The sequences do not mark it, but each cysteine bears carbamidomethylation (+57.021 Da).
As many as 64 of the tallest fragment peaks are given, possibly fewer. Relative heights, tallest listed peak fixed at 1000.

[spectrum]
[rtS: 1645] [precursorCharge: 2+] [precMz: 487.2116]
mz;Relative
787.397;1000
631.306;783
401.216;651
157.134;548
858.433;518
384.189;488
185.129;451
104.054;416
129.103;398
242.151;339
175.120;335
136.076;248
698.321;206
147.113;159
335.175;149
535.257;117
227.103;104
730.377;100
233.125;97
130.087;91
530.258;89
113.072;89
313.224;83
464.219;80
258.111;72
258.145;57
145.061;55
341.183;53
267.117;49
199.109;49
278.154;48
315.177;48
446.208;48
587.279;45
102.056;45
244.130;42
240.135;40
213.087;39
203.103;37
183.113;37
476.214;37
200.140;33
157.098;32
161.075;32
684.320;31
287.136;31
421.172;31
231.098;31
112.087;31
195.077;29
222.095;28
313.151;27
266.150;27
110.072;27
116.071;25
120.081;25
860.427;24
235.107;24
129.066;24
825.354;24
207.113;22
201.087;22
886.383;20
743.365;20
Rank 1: SGMYAEGMK
Match confidence: 99%
Cleavages seen: 8 of 8
From protein: Lysine--tRNA ligase (lysS, A0AA87TFK7)
Fragment annotation: immonium E at 102.06; immonium M at 104.05; y1-H2O at 129.10; y1-NH3 at 130.09; immonium Y at 136.08; b2 at 145.06; y1 at 147.11; y2 at 278.15; y3 at 335.18; y4-H2O at 446.21; y4 at 464.22; y5 at 535.26; y6 at 698.32; y8 at 886.38

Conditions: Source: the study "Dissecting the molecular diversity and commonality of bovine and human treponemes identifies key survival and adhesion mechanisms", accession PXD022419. Experimental condition: organism: Treponema sp. T19; material: cell pellet. Cleaved with trypsin. The instrument used was Q Exactive.